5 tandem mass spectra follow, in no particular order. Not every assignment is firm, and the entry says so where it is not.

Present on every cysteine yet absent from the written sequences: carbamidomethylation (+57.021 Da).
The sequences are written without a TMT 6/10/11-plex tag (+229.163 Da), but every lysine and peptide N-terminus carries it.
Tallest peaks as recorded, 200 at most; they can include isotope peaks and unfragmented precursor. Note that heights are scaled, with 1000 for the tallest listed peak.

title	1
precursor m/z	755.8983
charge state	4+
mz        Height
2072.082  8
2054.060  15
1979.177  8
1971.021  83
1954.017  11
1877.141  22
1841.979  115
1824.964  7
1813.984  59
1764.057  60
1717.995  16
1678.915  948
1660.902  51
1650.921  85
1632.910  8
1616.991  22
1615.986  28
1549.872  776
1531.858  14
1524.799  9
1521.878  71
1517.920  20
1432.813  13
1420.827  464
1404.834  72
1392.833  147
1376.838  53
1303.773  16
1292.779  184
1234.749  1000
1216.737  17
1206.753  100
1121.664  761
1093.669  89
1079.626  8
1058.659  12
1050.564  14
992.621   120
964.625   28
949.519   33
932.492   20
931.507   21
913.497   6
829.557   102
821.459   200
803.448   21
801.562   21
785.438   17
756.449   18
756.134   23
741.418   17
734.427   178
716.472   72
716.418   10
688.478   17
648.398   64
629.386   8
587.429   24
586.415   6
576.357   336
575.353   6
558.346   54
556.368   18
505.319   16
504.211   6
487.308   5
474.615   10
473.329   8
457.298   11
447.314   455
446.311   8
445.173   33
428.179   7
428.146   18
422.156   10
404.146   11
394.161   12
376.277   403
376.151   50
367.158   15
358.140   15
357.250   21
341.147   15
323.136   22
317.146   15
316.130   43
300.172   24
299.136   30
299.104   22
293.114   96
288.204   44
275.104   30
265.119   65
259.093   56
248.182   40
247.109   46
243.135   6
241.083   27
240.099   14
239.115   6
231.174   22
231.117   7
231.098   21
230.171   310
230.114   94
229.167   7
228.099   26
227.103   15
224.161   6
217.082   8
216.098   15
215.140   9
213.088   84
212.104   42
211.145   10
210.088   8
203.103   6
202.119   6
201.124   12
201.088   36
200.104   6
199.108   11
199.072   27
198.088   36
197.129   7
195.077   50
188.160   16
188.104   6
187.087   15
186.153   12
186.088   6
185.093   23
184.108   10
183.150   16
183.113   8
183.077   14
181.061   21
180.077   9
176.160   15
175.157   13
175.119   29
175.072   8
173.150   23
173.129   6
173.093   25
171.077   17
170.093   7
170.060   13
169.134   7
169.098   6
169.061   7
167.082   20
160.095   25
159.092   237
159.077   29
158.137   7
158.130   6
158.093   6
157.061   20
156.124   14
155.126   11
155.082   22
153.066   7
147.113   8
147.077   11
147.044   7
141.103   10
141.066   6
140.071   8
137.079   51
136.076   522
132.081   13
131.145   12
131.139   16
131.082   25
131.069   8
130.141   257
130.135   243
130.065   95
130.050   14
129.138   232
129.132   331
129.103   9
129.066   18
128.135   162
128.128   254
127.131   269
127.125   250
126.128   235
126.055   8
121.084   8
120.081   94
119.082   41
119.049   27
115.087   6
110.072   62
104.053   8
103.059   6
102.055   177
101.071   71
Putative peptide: KELYELWEEYETQSSAEAK (99%)
Mass error: +0.2 ppm
Matched intensity: 85%
Order taken from the database: S15-A16
Fragment assignments:
m/z 376.277: y1
m/z 447.314: y2
m/z 224.161: y2²⁺
m/z 576.357: y3
m/z 734.427: y5
m/z 821.459: y6
m/z 949.519: y7
m/z 1050.564: y8
m/z 587.429: b1
m/z 716.472: b2
m/z 829.557: b3
m/z 992.621: b4
m/z 1121.664: b5
m/z 1234.749: b6
m/z 1420.827: b7
m/z 1549.872: b8
m/z 1678.915: b9
m/z 1841.979: b10
m/z 1971.021: b11
m/z 2072.082: b12
m/z 558.346: y3-H2O
m/z 629.386: y4-H2O
m/z 716.418: y5-H2O
m/z 803.448: y6-H2O
m/z 931.507: y7-H2O
m/z 932.492: y7-NH3
m/z 1216.737: b6-H2O
m/z 1531.858: b8-H2O
m/z 1660.902: b9-H2O
m/z 1824.964: b10-NH3
m/z 2054.060: b12-H2O
m/z 688.478: a2
m/z 801.562: a3
m/z 964.625: a4
m/z 1093.669: a5
m/z 1206.753: a6
m/z 1392.833: a7
m/z 1521.878: a8
m/z 1650.921: a9
m/z 1813.984: a10
m/z 131.082: int. SA-CO
m/z 141.066: int. SA-H2O
m/z 147.077: int. SS-CO
m/z 157.061: int. SS-H2O
m/z 159.077: int. SA
m/z 173.093: int. AE-CO
m/z 175.072: int. SS
m/z 183.077: int. AE-H2O
m/z 188.104: int. QS-CO
m/z 198.088: int. QS-H2O
m/z 201.088: int. AE
m/z 202.119: int. TQ-CO
m/z 203.103: int. ET-CO
m/z 212.104: int. TQ-H2O
m/z 213.088: int. ET-H2O
m/z 215.140: int. EL-CO
m/z 216.098: int. QS
m/z 230.114: int. TQ
m/z 231.098: int. ET
m/z 241.083: int. EE-H2O
m/z 243.135: int. EL
m/z 259.093: int. EE
m/z 265.119: int. YE-CO
m/z 275.104: int. YE-H2O
m/z 293.114: int. YE
m/z 299.136: int. TQS-H2O
m/z 300.172: int. LW
m/z 316.130: int. WE
m/z 317.146: int. TQS
m/z 376.151: int. YET-H2O
m/z 394.161: int. YET
m/z 404.146: int. EEY-H2O
m/z 422.156: int. EEY
m/z 445.173: int. WEE
m/z 101.071: imm(Q)
m/z 102.055: imm(E)
m/z 136.076: imm(Y)
m/z 159.092: imm(W)
m/z 230.171: intact tag
m/z 126.128: reporter
m/z 127.125: reporter
m/z 127.131: reporter
m/z 128.128: reporter
m/z 128.135: reporter
m/z 129.132: reporter
m/z 129.138: reporter
m/z 130.135: reporter
m/z 130.141: reporter
m/z 131.139: reporter
m/z 131.145: reporter
m/z 103.059: imm(E) M+1
m/z 137.079: imm(Y) M+1
m/z 160.095: imm(W) M+1
m/z 231.117: int. TQ M+1
m/z 231.174: intact tag M+1

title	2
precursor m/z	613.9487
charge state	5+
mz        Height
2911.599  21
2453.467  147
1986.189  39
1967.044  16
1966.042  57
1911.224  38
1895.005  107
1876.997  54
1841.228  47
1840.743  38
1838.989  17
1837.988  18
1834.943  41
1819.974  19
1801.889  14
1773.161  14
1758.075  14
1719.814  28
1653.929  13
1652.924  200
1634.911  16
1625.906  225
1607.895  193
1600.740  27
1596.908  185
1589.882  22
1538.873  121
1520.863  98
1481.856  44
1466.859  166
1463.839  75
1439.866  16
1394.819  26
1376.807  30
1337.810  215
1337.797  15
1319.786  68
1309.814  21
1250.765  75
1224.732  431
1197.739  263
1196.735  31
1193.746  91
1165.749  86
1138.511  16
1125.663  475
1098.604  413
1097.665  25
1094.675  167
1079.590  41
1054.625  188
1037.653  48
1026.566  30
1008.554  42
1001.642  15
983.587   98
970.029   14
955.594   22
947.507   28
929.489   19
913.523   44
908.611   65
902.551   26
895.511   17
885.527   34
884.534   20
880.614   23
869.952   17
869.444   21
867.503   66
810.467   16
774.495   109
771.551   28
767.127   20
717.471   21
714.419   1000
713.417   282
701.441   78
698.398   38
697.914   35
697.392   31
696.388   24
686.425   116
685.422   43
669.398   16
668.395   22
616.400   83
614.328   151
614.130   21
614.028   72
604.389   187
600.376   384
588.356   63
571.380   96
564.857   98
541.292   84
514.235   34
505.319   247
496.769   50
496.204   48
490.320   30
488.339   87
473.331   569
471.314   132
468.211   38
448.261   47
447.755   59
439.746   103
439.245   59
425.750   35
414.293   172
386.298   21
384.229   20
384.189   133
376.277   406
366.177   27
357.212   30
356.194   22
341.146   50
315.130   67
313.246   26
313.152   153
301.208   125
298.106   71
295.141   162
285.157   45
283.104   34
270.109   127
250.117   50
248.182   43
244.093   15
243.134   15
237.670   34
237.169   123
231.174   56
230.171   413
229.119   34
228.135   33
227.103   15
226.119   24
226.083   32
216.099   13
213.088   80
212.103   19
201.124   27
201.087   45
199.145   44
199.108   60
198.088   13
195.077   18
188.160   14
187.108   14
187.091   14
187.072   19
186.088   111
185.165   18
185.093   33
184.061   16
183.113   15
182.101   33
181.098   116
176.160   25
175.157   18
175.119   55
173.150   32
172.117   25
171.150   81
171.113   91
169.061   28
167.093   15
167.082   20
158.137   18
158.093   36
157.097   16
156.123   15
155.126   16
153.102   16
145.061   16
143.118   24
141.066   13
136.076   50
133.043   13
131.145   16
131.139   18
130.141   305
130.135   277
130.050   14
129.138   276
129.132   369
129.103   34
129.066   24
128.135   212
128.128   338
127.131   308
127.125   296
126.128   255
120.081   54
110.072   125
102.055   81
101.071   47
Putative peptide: KALHEGVGSGSGSPDGAVVQGLVEK (95%)
Mass error: -1.8 ppm
Matched intensity: 38%
Order taken from the database: K1-L3, P14-D15
Fragment assignments:
m/z 376.277: y1
m/z 505.319: y2
m/z 604.389: y3
m/z 717.471: y4
m/z 774.495: y5
m/z 902.551: y6
m/z 771.551: b3
m/z 908.611: b4
m/z 1037.653: b5
m/z 1094.675: b6
m/z 1193.746: b7
m/z 1250.765: b8
m/z 1337.797: b9
m/z 1394.819: b10
m/z 697.914: b10²⁺
m/z 1481.856: b11
m/z 1538.873: b12
m/z 1625.906: b13
m/z 1837.988: b15
m/z 1895.005: b16
m/z 1966.042: b17
m/z 884.534: y6-H2O
m/z 885.527: y6-NH3
m/z 1319.786: b9-H2O
m/z 1376.807: b10-H2O
m/z 1463.839: b11-H2O
m/z 1520.863: b12-H2O
m/z 1607.895: b13-H2O
m/z 1819.974: b15-H2O
m/z 1876.997: b16-H2O
m/z 880.614: a4
m/z 1165.749: a7
m/z 228.135: int. GAV
m/z 244.093: int. DGA
m/z 270.109: int. PDG
m/z 285.157: int. VQG
m/z 341.146: int. PDGA
m/z 101.071: imm(Q)
m/z 102.055: imm(E)
m/z 110.072: imm(H)
m/z 230.171: intact tag
m/z 126.128: reporter
m/z 127.125: reporter
m/z 127.131: reporter
m/z 128.128: reporter
m/z 128.135: reporter
m/z 129.132: reporter
m/z 129.138: reporter
m/z 130.135: reporter
m/z 130.141: reporter
m/z 131.139: reporter
m/z 131.145: reporter
m/z 231.174: intact tag M+1
m/z 1838.989: b15 M+1
m/z 1967.044: b17 M+1

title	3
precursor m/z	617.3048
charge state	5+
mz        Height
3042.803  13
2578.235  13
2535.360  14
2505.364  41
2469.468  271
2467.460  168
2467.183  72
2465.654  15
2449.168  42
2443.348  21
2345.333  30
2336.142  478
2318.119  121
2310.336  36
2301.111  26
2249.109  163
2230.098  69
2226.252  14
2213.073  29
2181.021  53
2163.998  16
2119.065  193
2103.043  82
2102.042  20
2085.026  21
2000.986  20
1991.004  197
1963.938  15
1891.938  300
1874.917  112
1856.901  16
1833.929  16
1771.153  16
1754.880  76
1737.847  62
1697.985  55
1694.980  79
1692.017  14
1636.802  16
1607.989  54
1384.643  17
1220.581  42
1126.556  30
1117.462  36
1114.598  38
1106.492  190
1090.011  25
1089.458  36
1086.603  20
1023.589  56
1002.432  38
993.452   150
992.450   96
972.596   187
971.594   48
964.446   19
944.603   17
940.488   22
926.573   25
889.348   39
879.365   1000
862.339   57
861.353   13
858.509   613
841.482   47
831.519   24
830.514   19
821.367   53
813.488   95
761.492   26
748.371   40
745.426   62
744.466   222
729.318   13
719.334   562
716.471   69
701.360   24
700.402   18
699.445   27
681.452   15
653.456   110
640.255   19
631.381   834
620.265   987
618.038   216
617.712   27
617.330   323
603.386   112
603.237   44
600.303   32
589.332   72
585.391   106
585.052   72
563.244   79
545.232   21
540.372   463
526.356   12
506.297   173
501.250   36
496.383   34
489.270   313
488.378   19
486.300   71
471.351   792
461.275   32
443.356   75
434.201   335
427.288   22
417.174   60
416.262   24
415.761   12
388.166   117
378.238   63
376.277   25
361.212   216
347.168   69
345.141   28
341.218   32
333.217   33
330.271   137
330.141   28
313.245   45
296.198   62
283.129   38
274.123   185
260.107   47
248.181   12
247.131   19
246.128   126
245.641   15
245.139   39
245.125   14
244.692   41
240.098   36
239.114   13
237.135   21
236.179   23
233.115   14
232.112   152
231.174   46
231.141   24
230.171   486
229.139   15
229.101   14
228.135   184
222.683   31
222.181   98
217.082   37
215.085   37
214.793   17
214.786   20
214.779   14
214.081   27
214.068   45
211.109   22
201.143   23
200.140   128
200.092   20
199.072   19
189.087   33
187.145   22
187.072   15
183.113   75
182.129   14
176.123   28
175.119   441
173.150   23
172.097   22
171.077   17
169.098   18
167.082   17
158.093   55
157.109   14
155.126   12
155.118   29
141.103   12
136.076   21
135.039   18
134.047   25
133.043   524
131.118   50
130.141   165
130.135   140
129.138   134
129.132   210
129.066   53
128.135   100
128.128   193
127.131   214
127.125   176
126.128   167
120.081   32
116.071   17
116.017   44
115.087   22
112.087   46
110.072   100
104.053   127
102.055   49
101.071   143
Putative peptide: MQQMSEQVHTLREEKECSMSR (90%)
Mass error: +0.2 ppm
Matched intensity: 29%
Order taken from the database: Q3-M4, S5-E6, T10-R12, K15-E16, C17-S20
Fragment assignments:
m/z 175.119: y1
m/z 640.255: y5
m/z 1126.556: y7
m/z 1384.643: y9
m/z 1754.880: y12
m/z 1891.938: y13
m/z 1991.004: y14
m/z 2119.065: y15
m/z 361.212: b1
m/z 489.270: b2
m/z 748.371: b4
m/z 964.446: b6
m/z 157.109: y1-H2O
m/z 158.093: y1-NH3
m/z 245.125: y2-NH3
m/z 1636.802: y11-NH3
m/z 1737.847: y12-NH3
m/z 1874.917: y13-NH3
m/z 2102.042: y15-NH3
m/z 2230.098: y16-H2O
m/z 2318.119: y17-NH3
m/z 2449.168: y18-NH3
m/z 600.303: b3-NH3
m/z 333.217: a1
m/z 461.275: a2
m/z 589.332: a3
m/z 101.071: imm(Q)
m/z 102.055: imm(E)
m/z 104.053: imm(M)
m/z 110.072: imm(H)
m/z 112.087: imm(R-NH3)
m/z 133.043: imm(C(cam))
m/z 230.171: intact tag
m/z 126.128: reporter
m/z 127.125: reporter
m/z 127.131: reporter
m/z 128.128: reporter
m/z 128.135: reporter
m/z 129.132: reporter
m/z 129.138: reporter
m/z 130.135: reporter
m/z 130.141: reporter
m/z 134.047: imm(C(cam)) M+1
m/z 176.123: y1 M+1
m/z 231.174: intact tag M+1

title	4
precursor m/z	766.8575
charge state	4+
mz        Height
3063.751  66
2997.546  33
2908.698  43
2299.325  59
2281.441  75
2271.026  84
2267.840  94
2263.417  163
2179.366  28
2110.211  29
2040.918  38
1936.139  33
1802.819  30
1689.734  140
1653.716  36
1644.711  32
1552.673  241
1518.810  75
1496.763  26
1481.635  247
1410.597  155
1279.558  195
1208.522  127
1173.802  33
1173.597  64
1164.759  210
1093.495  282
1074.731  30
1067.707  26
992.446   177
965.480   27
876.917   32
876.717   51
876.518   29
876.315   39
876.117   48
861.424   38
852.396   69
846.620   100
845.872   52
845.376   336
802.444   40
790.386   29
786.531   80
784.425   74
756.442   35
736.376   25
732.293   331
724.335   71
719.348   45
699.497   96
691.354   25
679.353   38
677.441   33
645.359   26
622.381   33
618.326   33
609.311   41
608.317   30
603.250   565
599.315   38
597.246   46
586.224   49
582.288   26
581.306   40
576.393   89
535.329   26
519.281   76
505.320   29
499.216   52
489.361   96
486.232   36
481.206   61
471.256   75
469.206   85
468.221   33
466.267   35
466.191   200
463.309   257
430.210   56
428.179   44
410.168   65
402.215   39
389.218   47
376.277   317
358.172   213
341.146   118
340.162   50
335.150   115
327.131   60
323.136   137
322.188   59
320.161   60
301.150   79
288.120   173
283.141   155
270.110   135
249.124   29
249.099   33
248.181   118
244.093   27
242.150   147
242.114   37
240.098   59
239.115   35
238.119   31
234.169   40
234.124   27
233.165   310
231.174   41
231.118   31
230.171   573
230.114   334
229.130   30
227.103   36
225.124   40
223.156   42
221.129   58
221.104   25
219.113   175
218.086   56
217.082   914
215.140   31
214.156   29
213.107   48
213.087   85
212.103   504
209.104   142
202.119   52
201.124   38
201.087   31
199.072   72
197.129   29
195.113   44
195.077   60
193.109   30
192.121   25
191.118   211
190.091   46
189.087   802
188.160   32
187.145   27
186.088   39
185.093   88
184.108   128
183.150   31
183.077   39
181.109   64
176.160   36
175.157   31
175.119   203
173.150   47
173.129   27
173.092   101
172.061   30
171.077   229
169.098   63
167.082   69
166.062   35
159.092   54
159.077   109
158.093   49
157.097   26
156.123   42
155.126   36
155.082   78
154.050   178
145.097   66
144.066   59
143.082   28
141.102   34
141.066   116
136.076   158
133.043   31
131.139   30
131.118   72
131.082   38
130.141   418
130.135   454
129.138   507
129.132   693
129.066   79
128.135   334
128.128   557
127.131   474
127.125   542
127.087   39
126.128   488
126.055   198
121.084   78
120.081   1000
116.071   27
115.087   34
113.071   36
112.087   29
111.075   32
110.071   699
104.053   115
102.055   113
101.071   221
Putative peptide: SYEDQLSMMSDHLCSMNETLSK (60%)
Fragment assignments:
m/z 376.277: y1
m/z 463.309: y2
m/z 576.393: y3
m/z 677.441: y4
m/z 609.311: b3
m/z 724.335: b4
m/z 852.396: b5
m/z 965.480: b6
m/z 1653.716: b12
m/z 223.156: y2-H2O²⁺
m/z 101.071: imm(Q)
m/z 102.055: imm(E)
m/z 104.053: imm(M)
m/z 110.071: imm(H)
m/z 133.043: imm(C(cam))
m/z 136.076: imm(Y)
m/z 230.171: intact tag
m/z 126.128: reporter
m/z 127.125: reporter
m/z 127.131: reporter
m/z 128.128: reporter
m/z 128.135: reporter
m/z 129.132: reporter
m/z 129.138: reporter
m/z 130.135: reporter
m/z 130.141: reporter
m/z 131.139: reporter
m/z 111.075: imm(H) M+1
m/z 231.174: intact tag M+1

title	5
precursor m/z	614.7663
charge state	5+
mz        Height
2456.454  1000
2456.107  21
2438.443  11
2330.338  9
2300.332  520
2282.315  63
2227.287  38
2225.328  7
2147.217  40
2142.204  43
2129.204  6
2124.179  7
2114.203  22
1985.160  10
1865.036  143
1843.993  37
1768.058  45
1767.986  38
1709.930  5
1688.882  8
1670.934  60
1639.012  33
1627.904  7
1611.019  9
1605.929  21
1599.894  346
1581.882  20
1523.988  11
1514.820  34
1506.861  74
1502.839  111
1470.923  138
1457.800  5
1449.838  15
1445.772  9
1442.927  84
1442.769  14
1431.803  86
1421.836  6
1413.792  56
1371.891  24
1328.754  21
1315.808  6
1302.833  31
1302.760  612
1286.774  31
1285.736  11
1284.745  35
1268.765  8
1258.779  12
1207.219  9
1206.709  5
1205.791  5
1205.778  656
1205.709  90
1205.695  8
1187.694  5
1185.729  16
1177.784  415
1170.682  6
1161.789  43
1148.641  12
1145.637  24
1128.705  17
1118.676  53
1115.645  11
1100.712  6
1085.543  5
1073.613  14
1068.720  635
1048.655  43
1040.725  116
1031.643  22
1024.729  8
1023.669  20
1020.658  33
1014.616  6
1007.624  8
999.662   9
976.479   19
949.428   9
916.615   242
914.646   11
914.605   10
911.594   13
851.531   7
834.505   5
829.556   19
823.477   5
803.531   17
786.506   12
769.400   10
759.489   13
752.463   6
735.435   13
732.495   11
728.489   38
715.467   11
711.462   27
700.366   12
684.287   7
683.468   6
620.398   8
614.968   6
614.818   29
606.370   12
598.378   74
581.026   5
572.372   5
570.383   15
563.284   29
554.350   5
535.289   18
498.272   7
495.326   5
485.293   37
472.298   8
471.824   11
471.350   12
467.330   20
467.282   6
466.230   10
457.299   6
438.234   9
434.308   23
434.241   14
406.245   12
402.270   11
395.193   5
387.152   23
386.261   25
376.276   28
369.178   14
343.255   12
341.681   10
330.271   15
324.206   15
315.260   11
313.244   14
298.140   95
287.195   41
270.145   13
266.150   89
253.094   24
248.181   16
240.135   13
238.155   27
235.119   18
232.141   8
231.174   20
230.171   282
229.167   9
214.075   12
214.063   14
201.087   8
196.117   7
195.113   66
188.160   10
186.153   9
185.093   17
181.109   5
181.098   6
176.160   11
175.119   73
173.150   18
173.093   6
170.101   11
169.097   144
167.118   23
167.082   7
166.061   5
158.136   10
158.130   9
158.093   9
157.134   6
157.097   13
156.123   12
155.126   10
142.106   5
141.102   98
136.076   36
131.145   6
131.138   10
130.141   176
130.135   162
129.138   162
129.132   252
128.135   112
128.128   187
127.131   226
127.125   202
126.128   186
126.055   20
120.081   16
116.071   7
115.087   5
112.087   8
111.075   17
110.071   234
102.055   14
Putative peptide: GPTLLKHPPAPAEPSSDLASKLR (99%)
Mass error: -0.1 ppm
Matched intensity: 70%
Order taken from the database: P2-T3, S20-L22
Fragment assignments:
m/z 175.119: y1
m/z 732.495: y4
m/z 803.531: y5
m/z 402.270: y5²⁺
m/z 916.615: y6
m/z 1031.643: y7
m/z 1118.676: y8
m/z 1205.709: y9
m/z 1302.760: y10
m/z 1431.803: y11
m/z 1502.839: y12
m/z 1599.894: y13
m/z 1670.934: y14
m/z 1767.986: y15
m/z 1865.036: y16
m/z 287.195: b1
m/z 485.293: b3
m/z 598.378: b4
m/z 711.462: b5
m/z 1068.720: b6
m/z 1205.778: b7
m/z 1302.833: b8
m/z 1470.923: b10
m/z 1639.012: b12
m/z 1768.058: b13
m/z 158.093: y1-NH3
m/z 715.467: y4-NH3
m/z 786.506: y5-NH3
m/z 1014.616: y7-NH3
m/z 1187.694: y9-H2O
m/z 1284.745: y10-H2O
m/z 1413.792: y11-H2O
m/z 1581.882: y13-H2O
m/z 467.282: b3-H2O
m/z 457.299: a3
m/z 570.383: a4
m/z 683.468: a5
m/z 1040.725: a6
m/z 1177.784: a7
m/z 1442.927: a10
m/z 1611.019: a12
m/z 141.102: int. PA-CO
m/z 157.097: int. PS-CO
m/z 167.082: int. PS-H2O
m/z 167.118: int. PP-CO
m/z 169.097: int. PA
m/z 173.093: int. AE-CO
m/z 185.093: int. PS
m/z 195.113: int. PP
m/z 201.087: int. AE
m/z 235.119: int. HP
m/z 240.135: int. APA
m/z 266.150: int. PPA
m/z 298.140: int. PAE
m/z 369.178: int. APAE
m/z 387.152: int. PSSD
m/z 395.193: int. PAEP
m/z 434.241: int. PPAPA
m/z 466.230: int. PAPAE
m/z 467.330: int. KH-CO
m/z 471.350: int. LK
m/z 495.326: int. KH
m/z 563.284: int. PPAPAE
m/z 102.055: imm(E)
m/z 110.071: imm(H)
m/z 112.087: imm(R-NH3)
m/z 230.171: intact tag
m/z 126.128: reporter
m/z 127.125: reporter
m/z 127.131: reporter
m/z 128.128: reporter
m/z 128.135: reporter
m/z 129.132: reporter
m/z 129.138: reporter
m/z 130.135: reporter
m/z 130.141: reporter
m/z 131.138: reporter
m/z 131.145: reporter
m/z 111.075: imm(H) M+1
m/z 142.106: int. PA-CO M+1
m/z 170.101: int. PA M+1
m/z 196.117: int. PP M+1
m/z 231.174: intact tag M+1
m/z 1206.709: y9 M+1

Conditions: The sample was taken from Homo sapiens. Proteins were subjected to digestion with trypsin. MS instrument: Q Exactive HF-X. Fragments with a clear isotope pattern were recalculated as singly charged ions.